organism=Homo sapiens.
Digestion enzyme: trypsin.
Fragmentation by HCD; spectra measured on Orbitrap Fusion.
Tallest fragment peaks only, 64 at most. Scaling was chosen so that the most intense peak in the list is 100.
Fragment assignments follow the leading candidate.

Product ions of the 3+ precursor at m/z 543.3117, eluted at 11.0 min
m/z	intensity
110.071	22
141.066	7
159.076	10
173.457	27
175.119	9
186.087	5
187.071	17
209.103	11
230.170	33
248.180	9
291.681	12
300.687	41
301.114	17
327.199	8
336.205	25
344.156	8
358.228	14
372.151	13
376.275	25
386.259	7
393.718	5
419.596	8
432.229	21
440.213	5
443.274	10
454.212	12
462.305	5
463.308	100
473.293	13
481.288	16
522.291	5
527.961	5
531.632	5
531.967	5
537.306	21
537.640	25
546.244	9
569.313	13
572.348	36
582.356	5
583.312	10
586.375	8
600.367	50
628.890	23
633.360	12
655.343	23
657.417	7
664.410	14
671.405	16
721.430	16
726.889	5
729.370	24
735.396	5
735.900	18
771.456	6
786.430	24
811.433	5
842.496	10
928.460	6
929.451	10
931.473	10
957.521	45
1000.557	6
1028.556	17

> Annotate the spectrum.
110.07 = immonium H, 159.08 = a2, 186.09 = internal NA, 187.07 = b2, 209.10 = internal AH, 230.17 = intact tag, 291.68 = y3-H2O 2+, 300.69 = y3 2+, 301.11 = b3, 327.20 = y4-H2O 2+, 336.21 = y4 2+, 344.16 = a4, 372.15 = b4, 376.28 = y1, 393.72 = y5 2+, 443.27 = y8 3+, 463.31 = y2, 473.29 = internal K(tmt)D, 481.29 = y9 3+, 537.31 = precursor-H2O 3+, 537.64 = precursor-NH3 3+, 572.35 = y6 2+, 582.36 = y3-H2O, 583.31 = b9 2+, 586.38 = internal LK(tmt)D, 600.37 = y3, 628.89 = y7 2+, 657.42 = internal ALK(tmt)D, 664.41 = y8 2+, 671.41 = y4, 721.43 = y9 2+, 786.43 = y5, 842.50 = b6, 957.52 = b7, 1000.56 = a8, 1028.56 = b8

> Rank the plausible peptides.
1. GENALK(tmt)DAHSK(tmt) - 0.99